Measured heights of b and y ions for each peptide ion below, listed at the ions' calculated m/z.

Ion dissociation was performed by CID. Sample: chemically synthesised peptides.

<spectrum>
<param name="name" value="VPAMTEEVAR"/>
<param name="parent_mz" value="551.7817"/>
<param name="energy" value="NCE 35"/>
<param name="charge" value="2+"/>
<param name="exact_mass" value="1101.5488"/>
<MZ>175.119 197.128 246.156 268.166 302.158 345.224 352.682 399.206 418.203 453.721 474.267 500.254 502.247 603.310 629.296 704.357 758.339 835.398 857.407 906.435 928.444 1003.488</MZ>
<height>1 3 1 3 1 2 1 3 1 1 4 1 100 7 1 20 2 15 1 21 1 4</height>
<ion>"y1" "b2" "y2" "b3" "y5²⁺" "y3" "y6²⁺" "b4" "y7²⁺" "y8²⁺" "y4" "b5" "y9²⁺" "y5" "b6" "y6" "b7" "y7" "b8" "y8" "b9" "y9"</ion>
</spectrum>

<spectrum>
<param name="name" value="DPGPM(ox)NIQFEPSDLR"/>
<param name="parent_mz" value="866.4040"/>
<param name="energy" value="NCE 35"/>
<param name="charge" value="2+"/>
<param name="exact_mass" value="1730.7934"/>
<MZ>270.108 288.203 367.161 403.230 432.217 490.262 496.246 514.197 587.315 628.240 683.327 716.357 731.853 741.324 760.364 808.891 863.426 869.382 991.484 1016.451 1104.568 1145.493 1218.611 1242.546 1329.578 1365.647 1444.605 1462.699 1519.721 1557.689 1616.774</MZ>
<height>1 25 1 1 1 1 2 2 100 3 1 35 27 25 73 42 1 1 60 17 13 44 13 1 3 2 19 3 4 4 1</height>
<ion>"b3" "y2" "b4" "y3" "y7²⁺" "y4" "y8²⁺" "b5" "y5" "b6" "y11²⁺" "y6" "y12²⁺" "b7" "y13²⁺" "y14²⁺" "y7" "b8" "y8" "b9" "y9" "b10" "y10" "b11" "b12" "y11" "b13" "y12" "y13" "b14" "y14"</ion>
</spectrum>

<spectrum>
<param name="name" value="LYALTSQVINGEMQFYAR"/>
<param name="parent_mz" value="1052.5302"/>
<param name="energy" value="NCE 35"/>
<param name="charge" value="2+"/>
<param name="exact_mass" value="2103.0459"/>
<MZ>348.192 409.219 461.276 556.288 558.251 562.324 614.793 649.356 664.327 684.346 728.356 771.872 777.414 815.387 822.396 876.483 914.457 944.429 989.567 1001.451 1103.609 1115.494 1160.631 1228.578 1289.674 1327.646 1420.714 1455.705 1542.737 1548.773 1643.785 1695.841 1827.906 1858.904 1929.942</MZ>
<height>7 13 2 26 3 5 2 2 2 25 1 2 10 34 11 41 29 12 32 46 16 90 6 100 15 59 12 34 33 13 23 11 1 9 6</height>
<ion>"b3" "y3" "b4" "y4" "y9²⁺" "b5" "y10²⁺" "b6" "y11²⁺" "y5" "y12²⁺" "y13²⁺" "b7" "y6" "y14²⁺" "b8" "y16²⁺" "y7" "b9" "y8" "b10" "y9" "b11" "y10" "b12" "y11" "b13" "y12" "y13" "b14" "y14" "b15" "y16" "b16" "b17"</ion>
</spectrum>